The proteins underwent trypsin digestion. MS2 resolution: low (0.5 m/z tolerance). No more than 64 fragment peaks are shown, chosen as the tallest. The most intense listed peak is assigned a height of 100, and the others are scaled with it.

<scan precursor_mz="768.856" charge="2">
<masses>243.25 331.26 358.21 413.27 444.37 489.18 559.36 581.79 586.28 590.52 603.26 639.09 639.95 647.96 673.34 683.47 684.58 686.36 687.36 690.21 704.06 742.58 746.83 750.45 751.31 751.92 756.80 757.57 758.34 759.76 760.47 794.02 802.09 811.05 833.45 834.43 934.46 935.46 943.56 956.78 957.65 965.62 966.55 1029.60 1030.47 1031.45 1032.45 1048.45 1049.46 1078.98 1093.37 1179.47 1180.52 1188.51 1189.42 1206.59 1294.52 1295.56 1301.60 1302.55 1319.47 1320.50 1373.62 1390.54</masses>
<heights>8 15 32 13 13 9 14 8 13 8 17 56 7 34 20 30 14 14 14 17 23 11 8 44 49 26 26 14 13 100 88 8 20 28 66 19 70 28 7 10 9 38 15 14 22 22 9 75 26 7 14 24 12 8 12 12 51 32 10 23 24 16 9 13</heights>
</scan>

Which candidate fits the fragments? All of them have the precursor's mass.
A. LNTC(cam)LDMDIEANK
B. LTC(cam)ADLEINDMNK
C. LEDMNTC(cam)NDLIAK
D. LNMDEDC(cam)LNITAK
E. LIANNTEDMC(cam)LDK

The answer is C, LEDMNTC(cam)NDLIAK. Totals of matched b and y ions: 4 for A, 4 for B, 20 for C, 4 for D and 2 for E.

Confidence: 99%
Explained peaks:
parent-H2O²⁺ 759.76
y9 1048.45
y8 934.46
y7 833.45
y11 1294.52
y11²⁺ 647.96
y11 M+1 1295.56
b3 358.21
y8 M+1 935.46
y9 M+1 1049.46
b11 1319.47
y10 1179.47
b11-NH3 1302.55
y9-NH3 1031.45
y9-H2O 1030.47
y6 673.34
y7 M+1 834.43
b5 603.26
b11 M+1 1320.50
y3 331.26
b9 1093.37
y5 559.36
b5-NH3 586.28
y4 444.37
b12 1390.54
b10-NH3 1189.42
y10 M+1 1180.52
b11-H2O 1301.60
b12-NH3 1373.62
b4 489.18
y9-NH3 M+1 1032.45
b10-H2O 1188.51
y10²⁺ 590.52